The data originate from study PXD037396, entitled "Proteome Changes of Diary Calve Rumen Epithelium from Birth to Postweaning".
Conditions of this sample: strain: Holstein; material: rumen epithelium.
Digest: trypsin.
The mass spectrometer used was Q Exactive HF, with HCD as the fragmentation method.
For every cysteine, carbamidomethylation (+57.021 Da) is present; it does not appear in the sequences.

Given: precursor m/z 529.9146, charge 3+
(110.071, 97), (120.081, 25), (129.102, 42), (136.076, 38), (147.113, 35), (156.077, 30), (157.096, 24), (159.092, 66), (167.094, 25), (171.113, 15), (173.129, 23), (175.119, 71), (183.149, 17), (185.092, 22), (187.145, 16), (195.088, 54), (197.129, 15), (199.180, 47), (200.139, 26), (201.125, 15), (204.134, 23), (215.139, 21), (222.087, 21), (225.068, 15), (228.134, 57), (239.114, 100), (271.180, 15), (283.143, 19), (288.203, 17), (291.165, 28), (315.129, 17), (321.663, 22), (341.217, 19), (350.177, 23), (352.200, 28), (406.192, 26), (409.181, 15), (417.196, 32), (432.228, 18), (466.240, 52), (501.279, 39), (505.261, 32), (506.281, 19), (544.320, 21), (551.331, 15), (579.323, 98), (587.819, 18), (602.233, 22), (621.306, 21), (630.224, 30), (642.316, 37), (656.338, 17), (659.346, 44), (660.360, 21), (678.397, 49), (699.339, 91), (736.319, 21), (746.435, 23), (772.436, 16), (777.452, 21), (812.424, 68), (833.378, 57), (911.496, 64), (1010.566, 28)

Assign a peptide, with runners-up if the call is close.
{"(pyro)-QEHDHWLDQQLR": 0.99}

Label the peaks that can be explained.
{"110.071": "H immonium", "159.092": "W immonium", "175.119": "y1", "271.180": "y2-NH3", "288.203": "y2", "321.663": "y5-NH3^2", "544.320": "y4", "602.233": "a5", "630.224": "b5", "642.316": "y5-NH3", "659.346": "y5", "772.436": "y6"}

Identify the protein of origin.
Serine/threonine-protein phosphatase CPPED1 (CPPED1, Q58DC0), residues 179 to 190.

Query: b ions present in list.
b5.

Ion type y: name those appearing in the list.
y1, y2, y4, y5 and y6.